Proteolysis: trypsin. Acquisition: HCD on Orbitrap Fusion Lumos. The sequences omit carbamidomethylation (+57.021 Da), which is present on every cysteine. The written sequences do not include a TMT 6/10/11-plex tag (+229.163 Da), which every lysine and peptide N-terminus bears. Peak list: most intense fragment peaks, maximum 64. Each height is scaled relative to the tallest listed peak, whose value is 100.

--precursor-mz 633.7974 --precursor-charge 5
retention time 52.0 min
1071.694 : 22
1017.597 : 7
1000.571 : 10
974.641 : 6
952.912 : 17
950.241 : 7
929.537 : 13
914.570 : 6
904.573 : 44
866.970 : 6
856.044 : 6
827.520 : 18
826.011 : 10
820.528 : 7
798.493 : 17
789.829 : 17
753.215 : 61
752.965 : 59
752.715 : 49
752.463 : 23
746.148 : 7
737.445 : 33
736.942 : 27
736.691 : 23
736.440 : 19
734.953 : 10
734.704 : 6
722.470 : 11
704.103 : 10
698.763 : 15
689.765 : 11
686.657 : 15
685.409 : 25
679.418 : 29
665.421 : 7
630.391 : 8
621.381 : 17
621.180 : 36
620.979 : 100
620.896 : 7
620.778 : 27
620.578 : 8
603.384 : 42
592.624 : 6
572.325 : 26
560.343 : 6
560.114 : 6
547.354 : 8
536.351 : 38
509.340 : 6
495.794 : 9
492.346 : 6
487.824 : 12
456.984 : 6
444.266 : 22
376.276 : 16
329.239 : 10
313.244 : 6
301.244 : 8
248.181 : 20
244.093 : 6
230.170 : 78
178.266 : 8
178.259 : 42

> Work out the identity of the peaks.
m/z 376.276: y1
m/z 974.641: y5
m/z 487.824: y5^2
m/z 1071.694: y6
m/z 536.351: y6^2
m/z 509.340: y8^3
m/z 820.528: y10^2
m/z 547.354: y10^3
m/z 856.044: y11^2
m/z 904.573: y12^2
m/z 603.384: y12^3
m/z 722.470: y13^3
m/z 746.148: y14^3
m/z 789.829: y15^3
m/z 827.520: y16^3
m/z 329.239: b1
m/z 444.266: b2
m/z 572.325: b3
m/z 685.409: b4
m/z 798.493: b5
m/z 929.537: b6
m/z 1000.571: b7
m/z 679.418: b8^2
m/z 698.763: b14^3
m/z 301.244: a1
m/z 630.391: precursor-NH3^5
m/z 560.343: int(MAK)
m/z 230.170: cleaved tag

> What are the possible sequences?
VDQIIMAKPAGGPKPPSGKK (confidence 99%)

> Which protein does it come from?
T-complex protein 1 subunit theta (Cct8, A0A8C2QC84), residues 521 to 540; number of other genes with the same peptide: 1.